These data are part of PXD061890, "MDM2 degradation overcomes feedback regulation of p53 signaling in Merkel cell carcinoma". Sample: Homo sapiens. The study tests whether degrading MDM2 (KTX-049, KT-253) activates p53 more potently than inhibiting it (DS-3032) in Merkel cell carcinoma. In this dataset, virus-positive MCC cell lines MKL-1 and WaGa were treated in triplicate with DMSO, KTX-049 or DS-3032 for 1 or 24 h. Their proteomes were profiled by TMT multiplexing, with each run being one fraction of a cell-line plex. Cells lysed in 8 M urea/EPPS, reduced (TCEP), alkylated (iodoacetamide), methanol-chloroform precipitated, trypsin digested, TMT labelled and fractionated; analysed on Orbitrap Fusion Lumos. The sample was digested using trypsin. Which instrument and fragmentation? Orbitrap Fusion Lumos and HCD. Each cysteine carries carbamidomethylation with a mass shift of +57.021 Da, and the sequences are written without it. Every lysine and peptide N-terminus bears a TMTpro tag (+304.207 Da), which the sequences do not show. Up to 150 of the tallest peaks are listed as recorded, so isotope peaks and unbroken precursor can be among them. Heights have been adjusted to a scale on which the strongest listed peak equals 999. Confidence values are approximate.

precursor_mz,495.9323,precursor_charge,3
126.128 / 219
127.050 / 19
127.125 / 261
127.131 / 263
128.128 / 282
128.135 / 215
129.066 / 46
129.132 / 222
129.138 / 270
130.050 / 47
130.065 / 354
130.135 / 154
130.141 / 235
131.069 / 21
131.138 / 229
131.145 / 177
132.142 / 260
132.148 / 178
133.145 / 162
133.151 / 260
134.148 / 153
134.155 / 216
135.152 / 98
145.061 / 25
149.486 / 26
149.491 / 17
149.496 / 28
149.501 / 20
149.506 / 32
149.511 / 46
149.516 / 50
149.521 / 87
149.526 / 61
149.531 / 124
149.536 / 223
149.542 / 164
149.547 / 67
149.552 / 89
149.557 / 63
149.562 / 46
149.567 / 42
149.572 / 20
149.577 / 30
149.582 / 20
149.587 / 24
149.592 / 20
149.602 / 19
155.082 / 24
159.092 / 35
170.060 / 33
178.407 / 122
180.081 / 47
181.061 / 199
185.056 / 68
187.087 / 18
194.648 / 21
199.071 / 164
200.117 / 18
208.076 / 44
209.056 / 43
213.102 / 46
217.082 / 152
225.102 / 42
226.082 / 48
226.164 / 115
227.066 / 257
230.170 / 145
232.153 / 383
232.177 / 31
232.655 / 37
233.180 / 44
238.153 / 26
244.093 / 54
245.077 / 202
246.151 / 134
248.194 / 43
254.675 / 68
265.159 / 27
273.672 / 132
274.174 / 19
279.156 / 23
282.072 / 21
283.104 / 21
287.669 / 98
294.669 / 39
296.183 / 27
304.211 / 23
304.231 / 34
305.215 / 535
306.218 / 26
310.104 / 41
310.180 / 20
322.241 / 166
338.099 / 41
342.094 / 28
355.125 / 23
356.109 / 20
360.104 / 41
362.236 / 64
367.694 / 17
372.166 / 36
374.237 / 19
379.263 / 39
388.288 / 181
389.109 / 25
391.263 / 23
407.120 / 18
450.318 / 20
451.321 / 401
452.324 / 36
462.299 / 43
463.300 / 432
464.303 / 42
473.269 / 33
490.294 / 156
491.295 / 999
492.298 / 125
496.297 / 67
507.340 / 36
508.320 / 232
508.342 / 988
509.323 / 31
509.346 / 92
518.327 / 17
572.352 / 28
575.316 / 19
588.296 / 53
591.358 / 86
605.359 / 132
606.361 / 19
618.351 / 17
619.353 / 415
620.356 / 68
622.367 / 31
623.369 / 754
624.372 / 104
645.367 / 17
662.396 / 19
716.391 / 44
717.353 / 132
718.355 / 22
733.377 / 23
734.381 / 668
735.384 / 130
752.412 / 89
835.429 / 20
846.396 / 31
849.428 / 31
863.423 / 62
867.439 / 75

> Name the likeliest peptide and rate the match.
#1 WQDEDGK	near certain, 99%

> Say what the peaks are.
451.321: y1 | 226.164: y1++ | 508.342: y2 | 254.675: y2++ | 623.369: y3 | 752.412: y4 | 867.439: y5 | 491.295: b1 | 619.353: b2 | 734.381: b3 | 863.423: b4 | 605.359: y3-H2O | 849.428: y5-H2O | 717.353: b3-NH3 | 846.396: b4-NH3 | 463.300: a1 | 591.358: a2 | 835.429: a4 | 217.082: int(DE-CO) | 227.066: int(DE-H2O) | 244.093: int(QD) | 245.077: int(DE) | 342.094: int(DED-H2O) | 360.104: int(DED) | 159.092: imm(W) | 305.215: tag ion | 126.128: reporter | 127.125: reporter | 127.131: reporter | 128.128: reporter | 128.135: reporter | 129.132: reporter | 129.138: reporter | 130.135: reporter | 130.141: reporter | 131.138: reporter | 131.145: reporter | 132.142: reporter | 132.148: reporter | 133.145: reporter | 133.151: reporter | 134.148: reporter | 134.155: reporter | 135.152: reporter | 306.218: tag ion M+1 | 452.324: y1 M+1 | 464.303: a1 M+1 | 492.298: b1 M+1 | 509.346: y2 M+1 | 606.361: y3-H2O M+1 | 620.356: b2 M+1 | 624.372: y3 M+1 | 718.355: b3-NH3 M+1 | 735.384: b3 M+1

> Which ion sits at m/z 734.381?
m/z 734.381 is labelled b3, which refers to the first 3 residues (WQD), charge 1+.

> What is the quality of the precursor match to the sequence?
Taking 495.9325 as the calculated m/z, the error equals -0.4 ppm.

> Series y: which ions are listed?
y1, y2, y3, y4 and y5.